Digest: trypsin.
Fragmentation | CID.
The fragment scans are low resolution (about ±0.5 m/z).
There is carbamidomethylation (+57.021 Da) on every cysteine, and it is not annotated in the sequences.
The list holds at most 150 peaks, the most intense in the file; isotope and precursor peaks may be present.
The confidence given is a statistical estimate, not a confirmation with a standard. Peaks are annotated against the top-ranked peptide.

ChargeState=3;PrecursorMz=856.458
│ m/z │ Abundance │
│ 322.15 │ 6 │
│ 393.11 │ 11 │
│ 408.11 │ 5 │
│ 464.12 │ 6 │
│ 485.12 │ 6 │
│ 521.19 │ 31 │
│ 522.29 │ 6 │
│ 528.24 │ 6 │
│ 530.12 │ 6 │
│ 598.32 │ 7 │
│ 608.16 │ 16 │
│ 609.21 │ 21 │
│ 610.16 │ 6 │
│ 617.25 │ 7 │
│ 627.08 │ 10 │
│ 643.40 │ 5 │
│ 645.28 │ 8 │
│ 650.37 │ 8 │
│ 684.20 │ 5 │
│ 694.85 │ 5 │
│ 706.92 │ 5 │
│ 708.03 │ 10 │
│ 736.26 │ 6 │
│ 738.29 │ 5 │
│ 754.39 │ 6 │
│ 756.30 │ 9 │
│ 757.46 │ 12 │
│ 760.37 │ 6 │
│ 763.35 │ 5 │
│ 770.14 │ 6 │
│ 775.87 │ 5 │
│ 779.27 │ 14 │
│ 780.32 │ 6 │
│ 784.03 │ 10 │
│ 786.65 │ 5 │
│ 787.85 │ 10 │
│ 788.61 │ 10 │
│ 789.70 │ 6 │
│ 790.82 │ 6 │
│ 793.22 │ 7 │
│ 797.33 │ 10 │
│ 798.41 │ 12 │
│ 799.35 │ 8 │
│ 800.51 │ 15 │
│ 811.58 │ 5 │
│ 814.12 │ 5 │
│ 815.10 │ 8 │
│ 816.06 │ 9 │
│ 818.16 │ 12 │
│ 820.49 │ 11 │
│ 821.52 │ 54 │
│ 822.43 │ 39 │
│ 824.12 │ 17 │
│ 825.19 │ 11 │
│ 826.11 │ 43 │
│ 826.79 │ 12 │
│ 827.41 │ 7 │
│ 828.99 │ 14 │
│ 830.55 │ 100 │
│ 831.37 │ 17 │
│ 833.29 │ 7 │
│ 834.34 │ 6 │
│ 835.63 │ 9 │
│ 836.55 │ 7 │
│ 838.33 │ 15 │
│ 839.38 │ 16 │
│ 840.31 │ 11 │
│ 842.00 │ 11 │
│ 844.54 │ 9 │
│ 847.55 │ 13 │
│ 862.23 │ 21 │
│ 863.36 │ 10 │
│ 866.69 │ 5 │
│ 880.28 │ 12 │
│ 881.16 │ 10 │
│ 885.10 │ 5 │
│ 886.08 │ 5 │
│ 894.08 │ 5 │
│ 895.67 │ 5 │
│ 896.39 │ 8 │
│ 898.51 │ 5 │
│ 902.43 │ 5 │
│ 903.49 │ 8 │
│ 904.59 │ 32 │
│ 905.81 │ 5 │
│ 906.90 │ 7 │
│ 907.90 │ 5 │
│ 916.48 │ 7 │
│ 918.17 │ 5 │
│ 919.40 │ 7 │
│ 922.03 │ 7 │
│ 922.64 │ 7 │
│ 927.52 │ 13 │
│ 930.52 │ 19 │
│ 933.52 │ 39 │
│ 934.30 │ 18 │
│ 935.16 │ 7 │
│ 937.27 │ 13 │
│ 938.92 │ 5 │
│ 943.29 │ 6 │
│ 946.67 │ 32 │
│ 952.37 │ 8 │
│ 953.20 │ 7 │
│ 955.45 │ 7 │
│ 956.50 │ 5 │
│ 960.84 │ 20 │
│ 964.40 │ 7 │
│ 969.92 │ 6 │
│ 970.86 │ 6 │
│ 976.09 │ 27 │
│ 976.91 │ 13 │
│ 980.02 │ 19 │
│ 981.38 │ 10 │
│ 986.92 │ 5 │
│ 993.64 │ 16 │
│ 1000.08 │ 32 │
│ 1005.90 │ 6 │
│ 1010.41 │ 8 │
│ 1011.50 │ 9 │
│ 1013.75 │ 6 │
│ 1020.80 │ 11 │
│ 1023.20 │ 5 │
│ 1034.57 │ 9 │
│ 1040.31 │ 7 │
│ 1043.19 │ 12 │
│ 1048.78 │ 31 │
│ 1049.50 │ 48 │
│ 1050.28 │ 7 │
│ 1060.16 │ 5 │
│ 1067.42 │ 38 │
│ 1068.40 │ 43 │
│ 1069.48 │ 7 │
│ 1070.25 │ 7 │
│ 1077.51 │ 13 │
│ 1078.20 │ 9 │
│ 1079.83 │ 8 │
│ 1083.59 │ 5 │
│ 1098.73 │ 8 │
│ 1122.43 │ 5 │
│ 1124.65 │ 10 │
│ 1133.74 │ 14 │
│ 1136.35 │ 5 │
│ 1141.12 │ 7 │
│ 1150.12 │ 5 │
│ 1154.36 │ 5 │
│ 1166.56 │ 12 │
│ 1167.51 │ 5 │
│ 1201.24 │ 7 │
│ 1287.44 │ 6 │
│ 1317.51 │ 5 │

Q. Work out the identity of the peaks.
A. y7 = 779.27; y8 +T = 880.28; y9 +L = 993.64; y10 +E = 1122.43; y14^2+ = 820.49; y18^2+ = 1048.78; y20^2+ +AV = 1133.74; b7 = 756.30; b8 +A = 827.41; b10^2+ +TL = 521.19; b12 +LY = 1317.51; b14^2+ +KE = 787.85; b15^2+ +L = 844.54; b17^2+ +TA = 930.52; y5 or b6 = 609.21; y17^2+ or b18^2+ = 980.02; y7 13C = 780.32

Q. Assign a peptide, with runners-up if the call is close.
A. TAEAVHFATLLYKELTAVPYMAK
Confidence: 99%

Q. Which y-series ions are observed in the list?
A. y7, y8, y9, y10, y14, y18 and y20.

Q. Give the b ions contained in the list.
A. b7, b8, b10, b12, b14, b15 and b17.